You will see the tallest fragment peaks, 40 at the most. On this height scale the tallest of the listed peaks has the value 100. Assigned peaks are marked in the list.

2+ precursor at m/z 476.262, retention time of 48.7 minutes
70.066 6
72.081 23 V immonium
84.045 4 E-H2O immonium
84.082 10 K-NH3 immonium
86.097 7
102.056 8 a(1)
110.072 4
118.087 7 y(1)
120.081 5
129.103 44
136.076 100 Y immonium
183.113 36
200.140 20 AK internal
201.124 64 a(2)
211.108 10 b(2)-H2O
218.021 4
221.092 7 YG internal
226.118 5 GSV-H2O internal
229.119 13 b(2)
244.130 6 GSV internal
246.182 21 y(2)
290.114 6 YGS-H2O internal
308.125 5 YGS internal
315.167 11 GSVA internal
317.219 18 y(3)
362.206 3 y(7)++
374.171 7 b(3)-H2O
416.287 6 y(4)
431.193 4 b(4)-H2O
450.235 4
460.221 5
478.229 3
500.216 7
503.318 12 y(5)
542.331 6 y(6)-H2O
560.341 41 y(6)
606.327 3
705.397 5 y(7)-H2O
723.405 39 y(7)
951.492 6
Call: EVYGSVAKV [0.99]
Molecular formula: C43H70N10O14 | Backbone bonds with an ion: 7 of 8

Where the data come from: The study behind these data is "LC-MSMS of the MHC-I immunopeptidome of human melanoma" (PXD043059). The biological material was derived from Homo sapiens. Conditions of this sample: extract: MHC class I immunoprecipitated peptides. Protease digestion: not performed. What were the spectra measured on? orbitrap.